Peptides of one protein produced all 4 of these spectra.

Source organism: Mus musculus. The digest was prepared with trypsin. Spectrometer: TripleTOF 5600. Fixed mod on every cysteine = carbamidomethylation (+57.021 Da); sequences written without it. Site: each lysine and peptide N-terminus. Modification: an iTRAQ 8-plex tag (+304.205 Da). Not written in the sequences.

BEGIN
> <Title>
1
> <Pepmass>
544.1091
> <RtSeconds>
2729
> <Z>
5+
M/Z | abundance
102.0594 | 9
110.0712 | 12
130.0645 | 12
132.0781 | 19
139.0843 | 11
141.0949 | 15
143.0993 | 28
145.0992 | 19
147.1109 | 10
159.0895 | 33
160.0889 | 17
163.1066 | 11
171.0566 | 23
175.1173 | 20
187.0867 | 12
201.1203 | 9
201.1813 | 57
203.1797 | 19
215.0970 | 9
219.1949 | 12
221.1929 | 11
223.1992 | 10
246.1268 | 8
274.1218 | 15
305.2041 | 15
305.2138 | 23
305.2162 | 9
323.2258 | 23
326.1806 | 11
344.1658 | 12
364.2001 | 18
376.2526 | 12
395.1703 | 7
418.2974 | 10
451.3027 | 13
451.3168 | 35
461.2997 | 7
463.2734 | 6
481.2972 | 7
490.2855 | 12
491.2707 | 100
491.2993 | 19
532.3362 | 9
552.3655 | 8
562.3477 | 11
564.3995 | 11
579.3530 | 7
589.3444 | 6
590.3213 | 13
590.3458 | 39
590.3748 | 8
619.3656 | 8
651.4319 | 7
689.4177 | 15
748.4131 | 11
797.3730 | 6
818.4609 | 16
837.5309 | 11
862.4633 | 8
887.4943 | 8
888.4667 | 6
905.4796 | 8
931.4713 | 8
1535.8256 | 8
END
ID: ADVVESWIGEKENSLK - 99%
Labelled peaks:
- 451.3168: y1
- 564.3995: y2
- 651.4319: y3
- 376.2526: b1
- 491.2707: b2
- 590.3458: b3
- 689.4177: b4
- 818.4609: b5
- 905.4796: b6
- 887.4943: b6-H2O
- 463.2734: a2
- 562.3477: a3
- 619.3656: internal-GEK
- 748.4131: internal-GEKE
- 159.0895: imm W
- 305.2138: cleaved tag

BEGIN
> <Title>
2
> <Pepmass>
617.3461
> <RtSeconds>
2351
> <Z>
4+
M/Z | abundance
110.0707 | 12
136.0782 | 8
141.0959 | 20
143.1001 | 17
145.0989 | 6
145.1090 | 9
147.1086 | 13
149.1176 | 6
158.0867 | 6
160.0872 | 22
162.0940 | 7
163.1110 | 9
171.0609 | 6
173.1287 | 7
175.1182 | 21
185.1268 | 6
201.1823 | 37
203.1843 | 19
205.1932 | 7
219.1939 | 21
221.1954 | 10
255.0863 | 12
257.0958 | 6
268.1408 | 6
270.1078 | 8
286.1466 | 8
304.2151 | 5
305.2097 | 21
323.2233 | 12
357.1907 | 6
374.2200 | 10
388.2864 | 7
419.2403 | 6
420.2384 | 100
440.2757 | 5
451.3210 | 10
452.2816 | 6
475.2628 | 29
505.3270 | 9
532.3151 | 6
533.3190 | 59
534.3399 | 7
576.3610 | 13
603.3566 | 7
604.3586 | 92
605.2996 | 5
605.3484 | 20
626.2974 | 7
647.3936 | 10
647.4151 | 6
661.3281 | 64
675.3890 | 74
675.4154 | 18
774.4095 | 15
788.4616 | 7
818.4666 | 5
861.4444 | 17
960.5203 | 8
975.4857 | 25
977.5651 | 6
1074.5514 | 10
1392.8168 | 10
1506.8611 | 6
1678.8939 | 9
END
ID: DLAALGDKVNSLGETAQR - 99%
Labelled peaks:
- 175.1182: y1
- 374.2200: y3
- 475.2628: y4
- 661.3281: y6
- 774.4095: y7
- 861.4444: y8
- 975.4857: y9
- 1074.5514: y10
- 1506.8611: y11
- 1678.8939: y13
- 420.2384: b1
- 533.3190: b2
- 604.3586: b3
- 675.3890: b4
- 960.5203: b7
- 1392.8168: b8
- 286.1466: y2-NH3
- 357.1907: y3-NH3
- 505.3270: a2
- 576.3610: a3
- 185.1268: internal-LA
- 305.2097: cleaved tag

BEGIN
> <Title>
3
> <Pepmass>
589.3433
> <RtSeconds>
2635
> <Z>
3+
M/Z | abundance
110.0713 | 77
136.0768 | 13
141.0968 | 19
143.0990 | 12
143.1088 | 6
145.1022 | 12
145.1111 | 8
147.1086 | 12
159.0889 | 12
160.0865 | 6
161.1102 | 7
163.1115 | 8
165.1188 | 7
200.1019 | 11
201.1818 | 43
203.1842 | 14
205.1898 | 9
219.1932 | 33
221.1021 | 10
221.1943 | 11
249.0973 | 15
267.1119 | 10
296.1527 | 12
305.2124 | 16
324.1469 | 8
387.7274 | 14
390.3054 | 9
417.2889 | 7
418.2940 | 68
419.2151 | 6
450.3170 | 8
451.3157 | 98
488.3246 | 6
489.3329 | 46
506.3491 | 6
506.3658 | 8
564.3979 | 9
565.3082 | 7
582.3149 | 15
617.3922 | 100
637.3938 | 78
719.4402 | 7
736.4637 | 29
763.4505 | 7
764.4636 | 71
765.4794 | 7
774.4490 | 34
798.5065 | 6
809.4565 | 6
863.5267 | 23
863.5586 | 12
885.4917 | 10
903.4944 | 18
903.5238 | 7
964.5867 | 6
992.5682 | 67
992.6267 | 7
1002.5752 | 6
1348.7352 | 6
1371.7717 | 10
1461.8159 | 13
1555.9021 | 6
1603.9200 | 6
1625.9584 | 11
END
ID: LAQFVEHWK - 99%
Labelled peaks:
- 451.3157: y1
- 637.3938: y2
- 774.4490: y3
- 387.7274: y3²⁺
- 903.4944: y4
- 1002.5752: y5
- 1348.7352: y8
- 418.2940: b1
- 489.3329: b2
- 617.3922: b3
- 764.4636: b4
- 863.5267: b5
- 992.5682: b6
- 565.3082: b7²⁺
- 885.4917: y4-H2O
- 390.3054: a1
- 736.4637: a4
- 200.1019: internal-AQ
- 324.1469: internal-HW
- 110.0713: imm H
- 159.0889: imm W
- 305.2124: cleaved tag

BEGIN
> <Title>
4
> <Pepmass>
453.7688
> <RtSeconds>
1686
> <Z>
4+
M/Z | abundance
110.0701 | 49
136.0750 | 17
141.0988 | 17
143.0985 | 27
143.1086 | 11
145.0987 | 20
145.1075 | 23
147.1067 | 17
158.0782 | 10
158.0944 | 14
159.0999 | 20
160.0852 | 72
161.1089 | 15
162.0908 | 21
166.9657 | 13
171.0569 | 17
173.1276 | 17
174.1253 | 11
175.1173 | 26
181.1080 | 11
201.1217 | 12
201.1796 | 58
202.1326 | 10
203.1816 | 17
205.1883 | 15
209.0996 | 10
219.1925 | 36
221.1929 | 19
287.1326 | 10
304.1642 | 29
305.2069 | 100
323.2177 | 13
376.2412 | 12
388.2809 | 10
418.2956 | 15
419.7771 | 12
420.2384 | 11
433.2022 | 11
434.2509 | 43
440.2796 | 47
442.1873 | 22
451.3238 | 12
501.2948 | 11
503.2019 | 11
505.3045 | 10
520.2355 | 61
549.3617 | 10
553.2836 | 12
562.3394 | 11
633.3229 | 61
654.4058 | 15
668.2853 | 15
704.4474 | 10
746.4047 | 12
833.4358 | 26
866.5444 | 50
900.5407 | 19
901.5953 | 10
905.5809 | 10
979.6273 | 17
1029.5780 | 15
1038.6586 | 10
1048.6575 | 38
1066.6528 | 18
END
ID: EKLSILSEER - 99%
Labelled peaks:
- 175.1173: y1
- 304.1642: y2
- 433.2022: y3
- 520.2355: y4
- 633.3229: y5
- 746.4047: y6
- 833.4358: y7
- 434.2509: b1
- 866.5444: b2
- 979.6273: b3
- 1066.6528: b4
- 158.0944: y1-NH3
- 287.1326: y2-NH3
- 503.2019: y4-NH3
- 1048.6575: b4-H2O

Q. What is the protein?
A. Spectrin alpha chain, non-erythrocytic 1 (Sptan1, P16546).